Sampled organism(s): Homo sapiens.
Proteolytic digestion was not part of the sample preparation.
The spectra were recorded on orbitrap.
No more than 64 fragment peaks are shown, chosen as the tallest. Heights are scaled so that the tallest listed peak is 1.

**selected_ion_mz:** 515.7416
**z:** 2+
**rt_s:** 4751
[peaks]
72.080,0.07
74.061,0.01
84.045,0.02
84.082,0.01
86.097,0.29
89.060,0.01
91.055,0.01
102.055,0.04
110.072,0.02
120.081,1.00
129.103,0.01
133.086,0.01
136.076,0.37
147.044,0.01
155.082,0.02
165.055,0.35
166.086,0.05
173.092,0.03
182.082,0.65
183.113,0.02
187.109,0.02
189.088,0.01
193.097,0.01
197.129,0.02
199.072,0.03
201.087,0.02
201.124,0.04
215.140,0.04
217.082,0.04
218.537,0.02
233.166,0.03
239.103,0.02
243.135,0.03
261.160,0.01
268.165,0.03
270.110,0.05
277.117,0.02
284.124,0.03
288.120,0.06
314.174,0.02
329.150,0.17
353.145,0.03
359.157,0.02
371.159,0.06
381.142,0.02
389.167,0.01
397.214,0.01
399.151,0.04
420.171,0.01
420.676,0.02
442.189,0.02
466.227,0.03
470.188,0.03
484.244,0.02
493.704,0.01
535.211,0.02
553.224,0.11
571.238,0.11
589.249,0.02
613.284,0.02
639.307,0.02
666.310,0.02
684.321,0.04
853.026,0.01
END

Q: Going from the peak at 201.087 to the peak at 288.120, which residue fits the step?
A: It works out to 87.033, which fits serine (S) (residue mass 87.032).

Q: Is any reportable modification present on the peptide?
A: The answer is no.

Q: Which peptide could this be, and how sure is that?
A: EASEATLFY - high

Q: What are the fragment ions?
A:
  182.082 y1
  329.150 y2
  201.087 b2
  288.120 b3
  589.249 b6
  270.110 b3-H2O
  399.151 b4-H2O
  470.188 b5-H2O
  571.238 b6-H2O
  684.321 b7-H2O
  102.055 a1
  173.092 a2
  189.088 int(SE-CO)
  197.129 int(TL-H2O)
  199.072 int(SE-H2O)
  215.140 int(TL)
  217.082 int(SE)
  233.166 int(LF-CO)
  261.160 int(LF)
  359.157 int(ASEA)
  389.167 int(SEAT)
  74.061 imm. T
  84.045 imm. E-H2O
  86.097 imm. L/I
  120.081 imm. F
  136.076 imm. Y

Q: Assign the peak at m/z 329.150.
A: You are looking at y2 at m/z 329.150, which corresponds to the last 2 residues (FY), charge 1+.

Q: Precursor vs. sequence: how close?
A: The m/z calculates to 515.7400, so the error is +3.1 ppm.